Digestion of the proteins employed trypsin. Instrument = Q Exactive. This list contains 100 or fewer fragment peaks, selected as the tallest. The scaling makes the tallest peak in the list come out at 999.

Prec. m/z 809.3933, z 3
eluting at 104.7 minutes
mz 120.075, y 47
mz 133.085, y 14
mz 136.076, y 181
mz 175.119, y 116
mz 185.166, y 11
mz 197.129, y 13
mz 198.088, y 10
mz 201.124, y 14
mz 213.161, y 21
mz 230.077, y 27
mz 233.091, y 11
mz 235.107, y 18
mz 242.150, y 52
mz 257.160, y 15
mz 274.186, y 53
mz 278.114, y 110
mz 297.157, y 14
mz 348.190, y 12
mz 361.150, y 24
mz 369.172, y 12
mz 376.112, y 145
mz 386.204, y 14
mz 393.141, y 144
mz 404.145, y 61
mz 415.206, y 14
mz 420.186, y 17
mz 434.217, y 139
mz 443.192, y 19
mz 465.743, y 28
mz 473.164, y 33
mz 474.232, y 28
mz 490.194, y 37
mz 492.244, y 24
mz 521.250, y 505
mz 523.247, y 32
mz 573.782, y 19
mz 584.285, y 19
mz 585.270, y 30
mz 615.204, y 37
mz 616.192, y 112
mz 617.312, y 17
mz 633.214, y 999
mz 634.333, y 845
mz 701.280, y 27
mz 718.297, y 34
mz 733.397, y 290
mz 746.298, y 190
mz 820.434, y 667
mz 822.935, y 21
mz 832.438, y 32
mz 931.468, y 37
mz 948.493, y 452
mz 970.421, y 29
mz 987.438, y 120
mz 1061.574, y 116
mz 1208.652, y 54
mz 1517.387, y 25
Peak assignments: y1 +R 175.119, y2 +V 274.186, y3 +C[+57.0215] 434.217, y4 +S 521.250, y5 +L 634.333, y6 +V 733.397, y7 +S 820.434, y8 +Q 948.493, y9 +L 1061.574, y10 +F 1208.652, b3 +[-17.0265]-QEY 404.145, b5 +ND 633.214, b6 +I 746.298, b8 +QL 987.438, y2-NH3 257.160, y5-NH3 617.312, y8-NH3 931.468, y8-H2O++ 465.743, b5-H2O 615.204, b5-NH3 616.192, b8-NH3 970.421, internal VL-CO 185.166, internal LS 201.124, internal VL 213.161, internal ND 230.077, internal SF 235.107, internal IQ 242.150, internal YN 278.114, internal SFL 348.190, internal QLGS 386.204, internal YND 393.141, Y immonium 136.076
Best hit: [-17.0265]-QEYNDIQLGSSFLQSVLSC[+57.0215]VR
Assignment confidence: almost certain, 99%
Chemical formula: C105H164N28O36S
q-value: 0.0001
Observed mass: 2425.158 Da
Order taken from the database: Q1-Y3, N4-D5, Q7-L8, G9-S11